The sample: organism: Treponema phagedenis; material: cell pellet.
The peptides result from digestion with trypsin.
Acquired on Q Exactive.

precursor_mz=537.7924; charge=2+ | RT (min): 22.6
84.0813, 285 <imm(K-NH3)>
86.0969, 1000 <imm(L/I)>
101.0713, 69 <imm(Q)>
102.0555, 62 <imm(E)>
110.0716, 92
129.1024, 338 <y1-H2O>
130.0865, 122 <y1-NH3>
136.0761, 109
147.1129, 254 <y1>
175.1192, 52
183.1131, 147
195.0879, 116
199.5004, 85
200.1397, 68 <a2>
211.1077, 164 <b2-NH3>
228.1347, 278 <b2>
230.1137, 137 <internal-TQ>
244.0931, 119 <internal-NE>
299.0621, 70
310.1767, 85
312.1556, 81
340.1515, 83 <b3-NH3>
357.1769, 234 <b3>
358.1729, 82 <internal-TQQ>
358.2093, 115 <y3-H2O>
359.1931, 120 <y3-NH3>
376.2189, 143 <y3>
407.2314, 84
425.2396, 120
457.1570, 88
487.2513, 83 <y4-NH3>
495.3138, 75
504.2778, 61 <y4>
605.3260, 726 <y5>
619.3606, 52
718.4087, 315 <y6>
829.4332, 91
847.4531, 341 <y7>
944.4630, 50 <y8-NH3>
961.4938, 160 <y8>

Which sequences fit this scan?
LNEITQQTK
Confidence: confident, 99%
Could also be: none found

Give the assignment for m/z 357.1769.
Identity of m/z 357.1769: b3 - the first 3 residues (LNE), charge 1+.

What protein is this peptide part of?
HAMP domain-containing protein (FUT82_10810, A0AAE6IUF8, Treponema phagedenis), residues 703 to 711; number of other genes with the same peptide: 1.

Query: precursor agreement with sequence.
Theoretical m/z = 537.7931, thus error = -1.3 ppm.

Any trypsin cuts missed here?
No site was missed.